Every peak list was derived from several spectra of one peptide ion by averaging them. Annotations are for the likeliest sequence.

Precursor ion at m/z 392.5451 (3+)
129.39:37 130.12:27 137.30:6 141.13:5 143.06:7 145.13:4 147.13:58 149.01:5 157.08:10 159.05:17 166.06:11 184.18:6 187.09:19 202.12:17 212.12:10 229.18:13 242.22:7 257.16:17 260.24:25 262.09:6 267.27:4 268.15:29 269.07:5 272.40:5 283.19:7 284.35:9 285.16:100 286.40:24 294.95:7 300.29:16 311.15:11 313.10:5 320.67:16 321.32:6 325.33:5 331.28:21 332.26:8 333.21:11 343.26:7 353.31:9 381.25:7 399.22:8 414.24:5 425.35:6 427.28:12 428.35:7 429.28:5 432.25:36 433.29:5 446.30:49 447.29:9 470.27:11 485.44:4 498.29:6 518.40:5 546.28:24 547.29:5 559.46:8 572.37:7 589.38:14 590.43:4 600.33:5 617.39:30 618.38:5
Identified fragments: {"147.13": "y1", "260.24": "y2", "331.28": "y3", "446.30": "y4", "559.46": "y5", "285.16": "b2", "432.25": "b3", "546.28": "b4", "617.39": "b5", "130.12": "y1-NH3", "242.22": "y2-H2O", "300.29": "b5-H2O++", "257.16": "a2", "433.29": "b3 13C", "447.29": "y4 13C", "547.29": "b4 13C", "618.38": "b5 13C"}
Hits:
1) FHFNALDALK 0.99
Modified residues: none; Monoisotopic mass: 1174.6135 Da; Stretches of unproven order: F1-H2

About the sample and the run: Species sampled: Zea mays. Which fragmentation method? HCD. Fragment tolerance: 0.5 m/z.